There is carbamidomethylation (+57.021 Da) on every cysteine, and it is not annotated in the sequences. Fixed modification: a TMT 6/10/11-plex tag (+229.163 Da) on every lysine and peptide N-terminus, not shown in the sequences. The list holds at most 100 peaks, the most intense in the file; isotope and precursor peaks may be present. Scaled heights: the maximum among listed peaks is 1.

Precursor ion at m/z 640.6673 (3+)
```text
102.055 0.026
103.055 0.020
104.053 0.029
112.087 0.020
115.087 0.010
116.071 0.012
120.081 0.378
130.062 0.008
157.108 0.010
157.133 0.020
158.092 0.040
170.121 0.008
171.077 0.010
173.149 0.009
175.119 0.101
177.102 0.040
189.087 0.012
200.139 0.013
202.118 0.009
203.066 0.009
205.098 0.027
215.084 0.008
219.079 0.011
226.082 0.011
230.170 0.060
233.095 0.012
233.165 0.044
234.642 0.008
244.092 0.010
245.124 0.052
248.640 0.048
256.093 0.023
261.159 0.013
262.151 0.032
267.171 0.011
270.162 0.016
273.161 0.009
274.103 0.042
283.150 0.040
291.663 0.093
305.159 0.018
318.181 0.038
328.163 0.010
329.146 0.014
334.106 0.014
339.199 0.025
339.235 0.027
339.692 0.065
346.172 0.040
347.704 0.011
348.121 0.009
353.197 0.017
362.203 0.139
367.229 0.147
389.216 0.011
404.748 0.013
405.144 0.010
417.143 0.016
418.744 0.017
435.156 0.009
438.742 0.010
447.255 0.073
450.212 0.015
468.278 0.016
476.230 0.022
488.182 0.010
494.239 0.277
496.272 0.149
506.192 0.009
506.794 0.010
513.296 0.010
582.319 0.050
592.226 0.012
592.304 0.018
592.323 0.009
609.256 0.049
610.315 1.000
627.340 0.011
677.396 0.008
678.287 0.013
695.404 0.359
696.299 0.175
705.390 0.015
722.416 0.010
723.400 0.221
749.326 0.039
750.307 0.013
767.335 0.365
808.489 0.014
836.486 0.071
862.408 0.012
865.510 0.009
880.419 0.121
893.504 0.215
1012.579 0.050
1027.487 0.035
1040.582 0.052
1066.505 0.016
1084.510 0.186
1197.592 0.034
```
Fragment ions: y1 +R = 175.119, y2 +S = 262.151, y4 +MT = 494.239, y6 +SD = 696.299, y7 +A = 767.335, y8 +I = 880.419, y9 +F = 1027.487, y10 +G = 1084.510, y11 +L = 1197.592, b1 +H = 367.229, b2 +E = 496.272, b2²⁺ = 248.640, b3 +N = 610.315, b4 +I = 723.400, b4²⁺ = 362.203, b5 +L = 836.486, b5²⁺ = 418.744, b6 +G = 893.504, b6²⁺ = 447.255, b7 +F = 1040.582, y1-H2O = 157.108, y1-NH3 = 158.092, y2-NH3 = 245.124, y3-NH3 = 346.172, y4-H2O = 476.230, y6-H2O = 678.287, y7-H2O = 749.326, y7-NH3 = 750.307, y8-H2O = 862.408, y10-H2O = 1066.505, b3-H2O = 592.304, b4-H2O = 705.390, b4-H2O²⁺ = 353.197, b6-NH3²⁺ = 438.742, a1 = 339.235, a2 = 468.278, a3 = 582.319, a4 = 695.404, a5 = 808.489, a6 = 865.510, a7 = 1012.579, internal-TS-H2O = 171.077, internal-GF-CO = 177.102, internal-TS = 189.087, internal-SD = 203.066, internal-GF = 205.098, internal-MT-H2O = 215.084, internal-EN-H2O = 226.082, internal-MT = 233.095, internal-FI-CO = 233.165, internal-EN = 244.092, internal-ASD-H2O = 256.093, internal-FI = 261.159, internal-ASD = 274.103, internal-LGF = 318.181, internal-SDM = 334.106, internal-DMT = 348.121, internal-GFIA = 389.216, internal-ASDM = 405.144, internal-SDMT = 435.156, imm E = 102.055, imm M = 104.053, imm R-NH3 = 112.087, imm F = 120.081, intact tag = 230.170
Possible peptides:
  HENILGFIASDMTSR [0.99]
Elemental formula: C80[13C]4H135N22[15N]O26S | Precursor mass error: +1.4 ppm | Matched intensity: 89% | Cleavages seen: 12 of 14 | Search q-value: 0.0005 | Taxon: Homo sapiens | Measured neutral mass: 1918.980 Da | Stretches of unproven order: S10-D11, M12-T13

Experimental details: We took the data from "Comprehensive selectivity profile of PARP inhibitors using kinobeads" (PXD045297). The material is from Homo sapiens. Lysate mix (HEK293, K-562, placenta, HepG2) incubated with kinobeads and inhibitor dose series (30 uM start, 5-fold dilution); TMT labelled, no offline fractionation, Orbitrap LC-MS/MS. The protease used was trypsin.